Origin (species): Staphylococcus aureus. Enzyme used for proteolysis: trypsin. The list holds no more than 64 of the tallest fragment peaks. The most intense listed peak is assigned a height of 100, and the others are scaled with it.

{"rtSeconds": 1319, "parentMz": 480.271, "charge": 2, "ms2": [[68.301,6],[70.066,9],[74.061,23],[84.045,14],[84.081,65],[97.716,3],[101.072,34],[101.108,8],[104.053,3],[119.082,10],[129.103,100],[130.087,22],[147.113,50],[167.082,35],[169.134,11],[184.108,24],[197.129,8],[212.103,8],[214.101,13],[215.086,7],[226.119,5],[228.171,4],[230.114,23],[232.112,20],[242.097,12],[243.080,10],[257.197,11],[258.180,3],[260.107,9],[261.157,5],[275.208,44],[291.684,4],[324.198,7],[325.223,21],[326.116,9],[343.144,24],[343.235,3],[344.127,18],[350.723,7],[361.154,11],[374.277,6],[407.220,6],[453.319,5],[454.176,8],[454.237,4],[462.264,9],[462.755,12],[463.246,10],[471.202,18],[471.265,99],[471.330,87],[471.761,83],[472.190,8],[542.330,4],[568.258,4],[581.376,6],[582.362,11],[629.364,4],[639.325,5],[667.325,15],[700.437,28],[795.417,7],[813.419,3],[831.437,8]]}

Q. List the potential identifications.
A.
1. QMTQPVKK, 0.99

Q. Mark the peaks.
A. {"imm P": 70.066, "imm T": 74.061, "imm Q-NH3": 84.045, "imm K-NH3": 84.081, "a1": 101.072, "imm K": 101.108, "imm M": 104.053, "y1-H2O": 129.103, "y1-NH3": 130.087, "y1": 147.113, "int PV-CO": 169.134, "int PV": 197.129, "int TQ-H2O": 212.103, "int QP": 226.119, "int VK": 228.171, "int TQ": 230.114, "a2": 232.112, "b2-H2O": 242.097, "b2-NH3": 243.080, "y2-H2O": 257.197, "y2-NH3": 258.180, "b2": 260.107, "y2": 275.208, "y5-NH3²⁺": 291.684, "int PVK": 325.223, "b3-H2O": 343.144, "b3-NH3": 344.127, "y6²⁺": 350.723, "b3": 361.154, "y3": 374.277, "b7²⁺": 407.220, "y4-H2O": 453.319, "b4-H2O": 471.202, "prec-H2O²⁺": 471.265, "y4": 471.330, "prec-NH3²⁺": 471.761, "b4-NH3": 472.190, "b5-H2O": 568.258, "y5-NH3": 582.362, "b6-H2O": 667.325, "y6": 700.437, "b7-H2O": 795.417}

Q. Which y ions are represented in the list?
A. y1, y2, y3, y4 and y6.

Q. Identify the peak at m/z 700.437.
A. m/z 700.437, ion y6, the last 6 residues (TQPVKK), charge 1+.

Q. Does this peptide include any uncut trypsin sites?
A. The number of missed sites is 1: after K7.

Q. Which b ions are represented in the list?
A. b2, b3 and b7.